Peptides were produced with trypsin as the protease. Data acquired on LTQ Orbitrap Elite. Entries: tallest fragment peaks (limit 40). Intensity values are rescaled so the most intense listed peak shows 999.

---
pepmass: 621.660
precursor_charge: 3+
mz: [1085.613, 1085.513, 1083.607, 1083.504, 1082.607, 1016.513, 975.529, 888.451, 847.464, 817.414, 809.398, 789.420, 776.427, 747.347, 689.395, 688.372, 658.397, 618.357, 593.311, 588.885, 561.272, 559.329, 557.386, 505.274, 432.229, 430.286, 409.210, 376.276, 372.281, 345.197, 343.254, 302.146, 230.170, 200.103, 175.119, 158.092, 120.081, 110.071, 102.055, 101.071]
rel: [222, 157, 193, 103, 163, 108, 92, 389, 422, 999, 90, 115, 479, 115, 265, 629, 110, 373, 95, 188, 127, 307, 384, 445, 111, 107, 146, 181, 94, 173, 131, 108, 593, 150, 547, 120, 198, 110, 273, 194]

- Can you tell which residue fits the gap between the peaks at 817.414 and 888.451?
  A residue mass of 71.037, that of alanine (A), matches the observed gap of 71.037.

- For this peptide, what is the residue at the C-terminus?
  R (arginine).

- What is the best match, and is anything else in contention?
  (tmt)-LSEEEAQASAISVGSR
Probability: 0.99

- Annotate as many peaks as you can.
  101.071 [immonium Q] | 102.055 [immonium E] | 158.092 [y1-NH3] | 175.119 [y1] | 200.103 [int. AQ] | 230.170 [cleaved tag] | 302.146 [y3-NH3] | 343.254 [b1] | 345.197 [y7²⁺] | 430.286 [b2] | 505.274 [y5] | 559.329 [b3] | 618.357 [y6] | 688.372 [b4] | 689.395 [y7] | 776.427 [y8] | 789.420 [a5] | 817.414 [b5] | 847.464 [y9] | 888.451 [b6] | 975.529 [y10] | 1016.513 [b7]